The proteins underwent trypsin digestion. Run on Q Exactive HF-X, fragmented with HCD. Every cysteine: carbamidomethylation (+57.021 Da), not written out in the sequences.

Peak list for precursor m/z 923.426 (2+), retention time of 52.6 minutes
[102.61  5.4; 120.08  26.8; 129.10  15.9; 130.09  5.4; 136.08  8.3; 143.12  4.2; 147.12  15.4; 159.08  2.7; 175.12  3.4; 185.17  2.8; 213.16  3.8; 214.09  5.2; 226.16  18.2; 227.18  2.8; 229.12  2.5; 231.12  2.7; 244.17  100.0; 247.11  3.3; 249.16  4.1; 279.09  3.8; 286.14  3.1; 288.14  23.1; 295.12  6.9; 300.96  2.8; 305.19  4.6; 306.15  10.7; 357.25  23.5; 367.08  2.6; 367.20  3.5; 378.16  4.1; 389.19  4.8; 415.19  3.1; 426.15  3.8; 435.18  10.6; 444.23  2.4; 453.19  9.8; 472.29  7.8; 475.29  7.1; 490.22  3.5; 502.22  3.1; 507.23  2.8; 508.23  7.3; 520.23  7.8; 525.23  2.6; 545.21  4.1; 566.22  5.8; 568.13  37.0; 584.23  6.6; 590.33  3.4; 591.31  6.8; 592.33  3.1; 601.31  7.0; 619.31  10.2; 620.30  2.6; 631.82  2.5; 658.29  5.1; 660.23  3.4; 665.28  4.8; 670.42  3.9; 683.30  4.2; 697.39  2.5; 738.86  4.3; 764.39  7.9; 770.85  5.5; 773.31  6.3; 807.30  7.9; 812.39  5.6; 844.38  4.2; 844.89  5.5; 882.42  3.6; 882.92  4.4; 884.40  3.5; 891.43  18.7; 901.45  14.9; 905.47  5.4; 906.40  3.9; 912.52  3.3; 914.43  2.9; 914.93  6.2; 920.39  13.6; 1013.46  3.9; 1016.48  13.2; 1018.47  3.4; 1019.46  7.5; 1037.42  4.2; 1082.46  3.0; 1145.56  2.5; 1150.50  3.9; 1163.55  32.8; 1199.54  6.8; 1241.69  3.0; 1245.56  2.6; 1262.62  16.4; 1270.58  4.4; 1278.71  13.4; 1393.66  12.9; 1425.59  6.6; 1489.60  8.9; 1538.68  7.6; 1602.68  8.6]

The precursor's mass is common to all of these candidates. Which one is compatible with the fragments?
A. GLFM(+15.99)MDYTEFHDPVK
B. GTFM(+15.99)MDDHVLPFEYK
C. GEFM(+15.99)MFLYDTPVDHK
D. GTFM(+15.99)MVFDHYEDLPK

GTFM(+15.99)MVFDHYEDLPK, choice D. The counts of b and y ions that match are 1 for A, 10 for B, 1 for C and 21 for D.

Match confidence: very strong
Ion assignments: y1 +K at 147.12; y2 +P at 244.17; y3 +L at 357.25; y4 +D at 472.29; y6 +YE at 764.39; y7 +H at 901.45; y8 +D at 1016.48; y9 +F at 1163.55; y10 +V at 1262.62; y10²⁺ at 631.82; y11 +M at 1393.66; y12²⁺ +M(+15.99) at 770.85; y13²⁺ +F at 844.38; b2 +GT at 159.08; b3 +F at 306.15; b4 +M(+15.99) at 453.19; b5 +M at 584.23; b6 +V at 683.30; b9 +FDH at 1082.46; b12 +YED at 1489.60; b13 +L at 1602.68; y1-H2O at 129.10; y1-NH3 at 130.09; y2-H2O at 226.16; y12-CH4SO²⁺ at 738.86; y13-CH4SO²⁺ at 812.39; b3-H2O at 288.14; b4-CH4SO at 389.19; b4-H2O at 435.18; b5-CH4SO at 520.23; b5-H2O at 566.22; b6-H2O at 665.28; b12-CH4SO at 1425.59; b13-CH4SO at 1538.68; p-CH4SO²⁺ at 891.43; p-H2O²⁺ at 914.43; internal DL at 229.12; internal M(+15.99)M at 279.09; internal FM(+15.99) at 295.12; internal M(+15.99)MV at 378.16; internal FM(+15.99)M at 426.15; internal FM(+15.99)MV at 525.23; internal DHYE at 545.21; immonium F at 120.08; immonium Y at 136.08; p-H2O²⁺+i at 914.93